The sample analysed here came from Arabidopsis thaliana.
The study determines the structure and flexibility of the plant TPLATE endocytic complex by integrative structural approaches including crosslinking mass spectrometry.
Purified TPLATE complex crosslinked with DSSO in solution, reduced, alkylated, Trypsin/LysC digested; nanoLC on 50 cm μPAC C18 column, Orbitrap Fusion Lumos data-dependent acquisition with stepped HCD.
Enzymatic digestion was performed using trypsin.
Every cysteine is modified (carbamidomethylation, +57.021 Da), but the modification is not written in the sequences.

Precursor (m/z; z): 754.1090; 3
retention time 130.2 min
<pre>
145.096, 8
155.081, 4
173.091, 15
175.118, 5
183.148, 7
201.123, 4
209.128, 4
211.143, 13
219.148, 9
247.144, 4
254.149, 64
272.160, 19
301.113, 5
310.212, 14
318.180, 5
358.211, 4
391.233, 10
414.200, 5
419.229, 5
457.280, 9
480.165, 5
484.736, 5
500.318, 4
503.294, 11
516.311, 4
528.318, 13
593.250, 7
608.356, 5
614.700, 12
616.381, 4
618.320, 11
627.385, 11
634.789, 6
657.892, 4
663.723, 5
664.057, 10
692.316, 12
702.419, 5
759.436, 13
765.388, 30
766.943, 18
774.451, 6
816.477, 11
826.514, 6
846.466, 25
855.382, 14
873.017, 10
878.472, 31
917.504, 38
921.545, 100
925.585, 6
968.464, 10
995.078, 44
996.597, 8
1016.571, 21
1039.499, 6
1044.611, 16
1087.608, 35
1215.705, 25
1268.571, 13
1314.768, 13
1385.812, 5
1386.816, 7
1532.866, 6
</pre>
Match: ATVFPLVFAVKAVASGSVEVIR
Estimated confidence: 99%
Molecular formula: C106H174N26O28
Share of listed intensity explained: 73%
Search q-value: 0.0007
Stretches of unproven order: A1-T2, P5-L6, S17-V18, E19-I21
What each peak is: 175.118 -> y1; 516.311 -> y4; 702.419 -> y6; 759.436 -> y7; 846.466 -> y8; 917.504 -> y9; 1016.571 -> y10; 1087.608 -> y11; 1215.705 -> y12; 608.356 -> y12^2; 1314.768 -> y13; 657.892 -> y13^2; 1385.812 -> y14; 1532.866 -> y15; 766.943 -> y15^2; 816.477 -> y16^2; 921.545 -> y18^2; 995.078 -> y19^2; 663.723 -> y19^3; 1044.611 -> y20^2; 173.091 -> b2; 272.160 -> b3; 419.229 -> b4; 155.081 -> b2-H2O; 254.149 -> b3-H2O; 145.096 -> a2; 391.233 -> a4; 183.148 -> internal PL-CO; 201.123 -> internal TV; 211.143 -> internal PL; 219.148 -> internal VF-CO; 247.144 -> internal VF; 310.212 -> internal PLV; 318.180 -> internal VFA; 358.211 -> internal FPL; 457.280 -> internal VFPL; 528.318 -> internal PLVFA; 627.385 -> internal PLVFAV; 664.057 -> y19^3 isotope; 1386.816 -> y14 isotope